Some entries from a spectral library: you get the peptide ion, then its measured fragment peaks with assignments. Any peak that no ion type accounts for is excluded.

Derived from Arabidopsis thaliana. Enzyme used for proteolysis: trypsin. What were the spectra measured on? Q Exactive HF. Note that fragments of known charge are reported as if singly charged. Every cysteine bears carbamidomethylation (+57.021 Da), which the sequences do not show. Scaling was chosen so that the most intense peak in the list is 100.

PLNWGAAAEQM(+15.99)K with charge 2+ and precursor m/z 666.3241
(129.102 11) y1-H2O
(147.113 10) y1
(159.091 6) imm W
(183.149 100) a2
(211.144 64) b2
(228.134 8) int. LN
(273.135 16) int. NW-CO
(294.148 14) y2
(301.129 11) int. NW
(325.186 91) b3
(358.206 5) y3-CH4SO
(404.197 7) y3-H2O
(405.183 7) y3-NH3
(422.204 8) y3
(483.271 19) a4
(494.240 5) b4-NH3
(511.269 11) b4
(551.250 17) y4
(629.323 10) y6-CH4SO
(693.327 26) y6
(700.359 6) y7-CH4SO
(757.384 41) y8-CH4SO
(764.361 19) y7
(821.382 64) y8
(943.463 24) y9-CH4SO
(1007.459 31) y9
(1057.503 33) y10-CH4SO
(1104.476 5) y10-NH3
(1121.508 49) y10
(1234.584 12) y11
Confidence in the match: 99%